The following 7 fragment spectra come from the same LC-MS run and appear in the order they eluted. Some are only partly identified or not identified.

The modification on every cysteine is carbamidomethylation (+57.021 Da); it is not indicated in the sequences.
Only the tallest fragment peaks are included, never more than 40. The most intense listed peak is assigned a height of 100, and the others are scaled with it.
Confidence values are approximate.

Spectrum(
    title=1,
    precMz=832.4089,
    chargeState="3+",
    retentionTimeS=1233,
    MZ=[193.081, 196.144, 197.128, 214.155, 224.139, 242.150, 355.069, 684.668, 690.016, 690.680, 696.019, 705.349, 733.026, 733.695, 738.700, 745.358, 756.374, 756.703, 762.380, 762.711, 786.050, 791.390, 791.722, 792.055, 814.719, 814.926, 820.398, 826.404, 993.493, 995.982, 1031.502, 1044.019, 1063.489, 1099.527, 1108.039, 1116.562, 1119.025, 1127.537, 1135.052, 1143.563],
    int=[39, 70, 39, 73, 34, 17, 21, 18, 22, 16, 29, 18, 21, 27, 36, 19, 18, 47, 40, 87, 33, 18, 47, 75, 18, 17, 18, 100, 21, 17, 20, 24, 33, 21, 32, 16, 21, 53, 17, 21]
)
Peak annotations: no ion series assigned
Putative IDs: unidentified
Measured neutral mass: 2494.205 Da

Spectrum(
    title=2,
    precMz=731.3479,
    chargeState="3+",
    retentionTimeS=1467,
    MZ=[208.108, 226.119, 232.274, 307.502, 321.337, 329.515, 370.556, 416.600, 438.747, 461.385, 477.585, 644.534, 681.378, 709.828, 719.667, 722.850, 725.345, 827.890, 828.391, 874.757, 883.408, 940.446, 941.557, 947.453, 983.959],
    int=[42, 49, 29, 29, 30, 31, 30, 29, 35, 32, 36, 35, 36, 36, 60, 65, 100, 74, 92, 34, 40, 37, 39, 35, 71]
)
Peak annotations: 827.890 -> y13(2+), 940.446 -> y15(2+) +PQ, 983.959 -> y16(2+) +S, 226.119 -> b2 +QP, 883.408 -> y14-NH3(2+), 208.108 -> b2-H2O, 828.391 -> b14-H2O(2+), 725.345 -> precursor-H2O(3+)
Putative IDs:
- QPSPQPEQHMRPYPETNR - 60%
Measured neutral mass: 2191.022 Da

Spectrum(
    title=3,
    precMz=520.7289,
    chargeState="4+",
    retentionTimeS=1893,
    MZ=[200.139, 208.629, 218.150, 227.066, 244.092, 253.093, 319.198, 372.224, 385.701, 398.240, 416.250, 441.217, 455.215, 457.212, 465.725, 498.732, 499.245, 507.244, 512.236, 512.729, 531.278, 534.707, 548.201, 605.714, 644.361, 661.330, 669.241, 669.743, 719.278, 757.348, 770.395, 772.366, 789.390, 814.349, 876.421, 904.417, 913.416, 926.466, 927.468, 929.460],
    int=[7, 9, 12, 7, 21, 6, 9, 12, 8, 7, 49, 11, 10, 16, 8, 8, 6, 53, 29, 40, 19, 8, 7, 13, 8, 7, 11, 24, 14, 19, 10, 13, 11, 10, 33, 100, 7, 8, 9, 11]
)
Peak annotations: no ion series assigned
Putative IDs: not identified
Measured neutral mass: 2078.886 Da

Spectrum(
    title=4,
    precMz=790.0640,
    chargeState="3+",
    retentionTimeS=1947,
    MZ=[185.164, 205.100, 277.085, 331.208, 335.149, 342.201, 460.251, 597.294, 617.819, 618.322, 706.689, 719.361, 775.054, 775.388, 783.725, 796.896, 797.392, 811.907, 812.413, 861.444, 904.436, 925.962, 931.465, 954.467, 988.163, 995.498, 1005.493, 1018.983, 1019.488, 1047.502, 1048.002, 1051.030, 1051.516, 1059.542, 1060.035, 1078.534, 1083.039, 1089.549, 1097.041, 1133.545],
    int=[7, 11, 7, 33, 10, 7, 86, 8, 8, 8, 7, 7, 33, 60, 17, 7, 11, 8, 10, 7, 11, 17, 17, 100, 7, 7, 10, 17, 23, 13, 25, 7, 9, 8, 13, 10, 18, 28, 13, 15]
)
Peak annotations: no ion series assigned
Putative IDs: no peptide assigned
Measured neutral mass: 2367.170 Da
Part of the spectrum fits: TMQREVSVFRTQESLDEGVR (3+, m/z 789.73): 331.208 -> y3, 460.251 -> y4, 904.436 -> y8, 931.465 -> b8, 1078.534 -> b9, 1133.545 -> y10

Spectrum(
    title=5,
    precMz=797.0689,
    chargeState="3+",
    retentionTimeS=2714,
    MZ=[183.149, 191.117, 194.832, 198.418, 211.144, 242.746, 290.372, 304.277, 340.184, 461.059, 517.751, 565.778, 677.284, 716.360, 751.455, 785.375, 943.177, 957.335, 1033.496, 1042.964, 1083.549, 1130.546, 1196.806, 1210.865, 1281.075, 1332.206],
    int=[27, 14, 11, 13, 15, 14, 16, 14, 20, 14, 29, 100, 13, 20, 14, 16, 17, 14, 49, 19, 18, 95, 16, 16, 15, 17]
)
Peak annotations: 1033.496 -> y9, 1130.546 -> y10 +P, 565.778 -> y10(2+), 716.360 -> b7-H2O, 191.117 -> a2, 183.149 -> PI-CO internal, 211.144 -> PI internal, 340.184 -> PIE internal
Putative IDs:
- FAEATTIVSPIEPPTNNPFSEK - 60%
Measured neutral mass: 2388.185 Da

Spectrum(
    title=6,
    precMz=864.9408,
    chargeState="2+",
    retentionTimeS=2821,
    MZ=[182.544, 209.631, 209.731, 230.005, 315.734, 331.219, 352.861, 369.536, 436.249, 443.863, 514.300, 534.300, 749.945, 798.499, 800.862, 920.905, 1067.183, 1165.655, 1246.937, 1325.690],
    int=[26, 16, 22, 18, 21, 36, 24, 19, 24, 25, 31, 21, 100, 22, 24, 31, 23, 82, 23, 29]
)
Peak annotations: 514.300 -> y4, 1165.655 -> y10, 1325.690 -> y11 +C
Putative IDs:
- AGGAFCPLNLDVPLER - 60%
Measured neutral mass: 1727.867 Da

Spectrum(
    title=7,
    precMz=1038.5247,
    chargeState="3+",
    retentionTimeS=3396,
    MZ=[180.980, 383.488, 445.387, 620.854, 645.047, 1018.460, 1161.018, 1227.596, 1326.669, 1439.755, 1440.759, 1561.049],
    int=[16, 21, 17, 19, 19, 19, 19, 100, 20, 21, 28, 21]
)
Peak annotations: 1227.596 -> y11, 1326.669 -> y12 +V, 1439.755 -> y13 +I, 1440.759 -> y13 M+1
Putative IDs:
- CDEIAREVLVGFDAVIVPLEEQQADAAR - 60%
Measured neutral mass: 3112.552 Da

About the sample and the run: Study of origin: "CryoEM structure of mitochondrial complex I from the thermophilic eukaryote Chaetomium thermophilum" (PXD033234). Derived from Thermochaetoides thermophila. Purified complex I reduced with TCEP, alkylated with IAA, digested on S-Trap, C18 desalted; nanoLC on 50 cm C18 column, 45 min gradient, Orbitrap Fusion Lumos data-dependent HCD. Recorded for this sample: material: purified mitochondrial complex I. Enzyme used for proteolysis: trypsin. The fragmentation method was HCD, and the measurements were made on Orbitrap Fusion Lumos.